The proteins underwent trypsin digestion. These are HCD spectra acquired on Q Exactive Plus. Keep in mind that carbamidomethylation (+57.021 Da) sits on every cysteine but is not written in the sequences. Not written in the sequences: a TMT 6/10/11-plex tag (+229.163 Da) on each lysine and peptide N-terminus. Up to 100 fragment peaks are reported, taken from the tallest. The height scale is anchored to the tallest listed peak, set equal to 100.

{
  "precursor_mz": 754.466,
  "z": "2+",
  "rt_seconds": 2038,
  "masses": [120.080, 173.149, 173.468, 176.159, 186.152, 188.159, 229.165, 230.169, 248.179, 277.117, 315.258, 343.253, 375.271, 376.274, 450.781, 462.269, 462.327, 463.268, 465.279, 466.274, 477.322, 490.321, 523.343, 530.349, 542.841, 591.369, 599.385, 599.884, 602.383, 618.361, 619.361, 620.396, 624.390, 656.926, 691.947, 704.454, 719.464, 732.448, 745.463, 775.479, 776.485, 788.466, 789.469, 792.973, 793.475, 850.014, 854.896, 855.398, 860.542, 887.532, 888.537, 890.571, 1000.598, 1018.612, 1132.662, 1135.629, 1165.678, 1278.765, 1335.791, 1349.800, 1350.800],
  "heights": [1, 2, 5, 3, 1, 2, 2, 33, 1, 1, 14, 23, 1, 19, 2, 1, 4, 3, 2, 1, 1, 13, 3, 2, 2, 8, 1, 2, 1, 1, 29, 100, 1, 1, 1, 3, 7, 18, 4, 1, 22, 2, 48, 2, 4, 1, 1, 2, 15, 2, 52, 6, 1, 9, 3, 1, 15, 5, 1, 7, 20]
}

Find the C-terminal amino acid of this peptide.
Lysine, written K.

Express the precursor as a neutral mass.
With 1.00728 as the proton mass, (m/z − 1.00728) × 2 = 1506.917 Da.

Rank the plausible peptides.
LFELGVPFK (confidence 99%)

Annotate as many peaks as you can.
376.274 = y1, 523.343 = y2, 620.396 = y3, 719.464 = y4, 776.485 = y5, 1018.612 = y7, 1165.678 = y8, 343.253 = b1, 490.321 = b2, 619.361 = b3, 732.448 = b4, 789.469 = b5, 888.537 = b6, 1132.662 = b8, 602.383 = y3-H2O, 1000.598 = y7-H2O, 315.258 = a1, 462.327 = a2, 591.369 = a3, 704.454 = a4, 860.542 = a6, 745.463 = parent-H2O²⁺, 277.117 = internal-FE, 120.080 = immonium F, 230.169 = cleaved tag